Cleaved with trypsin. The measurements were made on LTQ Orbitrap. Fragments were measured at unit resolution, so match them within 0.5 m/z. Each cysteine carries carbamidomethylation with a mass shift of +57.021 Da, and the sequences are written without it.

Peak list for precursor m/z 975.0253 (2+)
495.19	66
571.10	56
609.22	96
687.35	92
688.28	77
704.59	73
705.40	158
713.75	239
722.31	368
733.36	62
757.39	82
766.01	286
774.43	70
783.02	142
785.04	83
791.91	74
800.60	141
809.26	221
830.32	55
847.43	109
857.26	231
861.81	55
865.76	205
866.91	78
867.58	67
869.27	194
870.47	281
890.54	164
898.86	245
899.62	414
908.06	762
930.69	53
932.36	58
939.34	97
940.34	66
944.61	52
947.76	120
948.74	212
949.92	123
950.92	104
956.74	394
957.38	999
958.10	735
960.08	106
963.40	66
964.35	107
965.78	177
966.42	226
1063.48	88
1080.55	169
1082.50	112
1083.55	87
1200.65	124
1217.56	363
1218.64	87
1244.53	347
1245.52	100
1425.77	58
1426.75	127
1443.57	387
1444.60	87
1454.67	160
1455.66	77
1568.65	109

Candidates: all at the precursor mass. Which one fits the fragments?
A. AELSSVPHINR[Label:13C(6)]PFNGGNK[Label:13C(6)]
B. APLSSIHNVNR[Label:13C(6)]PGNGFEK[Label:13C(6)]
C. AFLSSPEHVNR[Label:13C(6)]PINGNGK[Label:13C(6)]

AFLSSPEHVNR[Label:13C(6)]PINGNGK[Label:13C(6)], choice C. b and y ions matched in the spectrum: 7 for A, 3 for B and 20 for C.

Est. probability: 0.99
Labelled peaks: y5 = 495.19 | y11²⁺ = 609.22 | y7-H2O = 687.35 | y7 = 705.40 | y13²⁺ = 722.31 | y14²⁺ = 766.01 | b14²⁺ = 785.04 | y15²⁺ = 809.26 | y8 = 867.58 | b8 = 869.27 | b16²⁺ = 870.47 | b17²⁺ = 898.86 | y17²⁺ = 939.34 | y9-H2O = 963.40 | precursor-H2O²⁺ = 965.78 | y10-NH3 = 1063.48 | y10 = 1080.55 | b10 = 1082.50 | b10 iso1 = 1083.55 | y11-NH3 = 1200.65 | y11 = 1217.56 | y11 iso1 = 1218.64 | b11 = 1244.53 | b11 iso1 = 1245.52 | y13-H2O = 1425.77 | y13-NH3 or a13 = 1426.75 | y13 = 1443.57 | y13 iso1 = 1444.60 | b13 = 1454.67 | b13 iso1 = 1455.66 | b14 = 1568.65